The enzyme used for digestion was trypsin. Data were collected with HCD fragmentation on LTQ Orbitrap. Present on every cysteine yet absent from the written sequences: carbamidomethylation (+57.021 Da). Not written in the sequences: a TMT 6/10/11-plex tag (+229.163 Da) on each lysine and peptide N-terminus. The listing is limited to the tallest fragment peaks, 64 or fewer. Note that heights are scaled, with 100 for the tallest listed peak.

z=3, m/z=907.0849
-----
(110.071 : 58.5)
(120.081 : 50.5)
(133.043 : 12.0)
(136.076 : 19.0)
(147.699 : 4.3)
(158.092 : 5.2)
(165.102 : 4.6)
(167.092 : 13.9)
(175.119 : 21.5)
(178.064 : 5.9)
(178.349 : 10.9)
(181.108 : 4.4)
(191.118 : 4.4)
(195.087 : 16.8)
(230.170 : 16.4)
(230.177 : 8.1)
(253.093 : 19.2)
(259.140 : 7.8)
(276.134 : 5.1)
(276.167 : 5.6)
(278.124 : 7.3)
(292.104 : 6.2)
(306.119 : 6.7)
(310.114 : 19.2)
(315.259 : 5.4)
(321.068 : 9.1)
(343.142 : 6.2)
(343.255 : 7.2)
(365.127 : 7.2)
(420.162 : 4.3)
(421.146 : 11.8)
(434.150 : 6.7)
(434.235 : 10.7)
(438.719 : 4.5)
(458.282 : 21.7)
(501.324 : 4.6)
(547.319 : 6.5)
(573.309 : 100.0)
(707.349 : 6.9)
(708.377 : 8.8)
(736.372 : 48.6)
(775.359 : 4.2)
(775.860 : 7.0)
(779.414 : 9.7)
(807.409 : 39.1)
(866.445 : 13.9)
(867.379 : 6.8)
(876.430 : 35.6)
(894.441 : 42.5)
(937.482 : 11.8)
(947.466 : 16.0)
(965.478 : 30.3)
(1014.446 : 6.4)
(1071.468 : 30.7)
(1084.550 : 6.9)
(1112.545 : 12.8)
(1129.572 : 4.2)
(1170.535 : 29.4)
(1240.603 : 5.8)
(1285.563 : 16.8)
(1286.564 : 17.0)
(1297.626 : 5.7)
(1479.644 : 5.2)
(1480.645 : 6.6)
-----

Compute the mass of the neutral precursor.
Taking the proton mass 1.00728 off the m/z and then multiplying by 3 gives 2718.233 Da.

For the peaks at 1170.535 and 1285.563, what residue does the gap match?
The gap is 115.028, which matches aspartate (D), residue mass 115.027.

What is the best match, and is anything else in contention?
- LDDYASAFQGHDVGFCCLGTTR (secure)

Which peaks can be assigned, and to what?
b_3 573.309
H immonium 110.071
F immonium 120.081
b_4 736.372
b_6 894.441
b_5 807.409
b_6-H2O 876.430
y_9 1071.468
b_7 965.478
y_10 1170.535
b_2 458.282
y_1 175.119
internal-GHD 310.114
internal-HD 253.093
Y immonium 136.076
y_11 iso1 1286.564
y_11 1285.563
internal-GH 195.087
tag ion 230.170
b_7-H2O 947.466
a_6 866.445
internal-GH-CO 167.092
b_8 1112.545
C(cam) immonium 133.043
a_7 937.482
y_4 434.235
a_5 779.414
internal-CC 321.068
a_4 708.377
y_2-NH3 259.140
internal-GFC 365.127
b_1 343.255
b_12++ iso1 775.860
y_6 707.349
a_8 1084.550
y_7 867.379
internal-CCL 434.150
y_13 iso1 1480.645
y_5 547.319
y_8 1014.446
b_9 1240.603
b_10 1297.626
y_2 276.167
a_1 315.259
y_13 1479.644
y_1-NH3 158.092
internal-FQ 276.134
b_12++ 775.359

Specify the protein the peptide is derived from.
Protein HTATIP2 (HTATIP2, Q9BUP3, Homo sapiens), residues 75 to 96.

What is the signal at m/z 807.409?
m/z 807.409 is identified as b_5, representing the first 5 residues (LDDYA), charge 1+.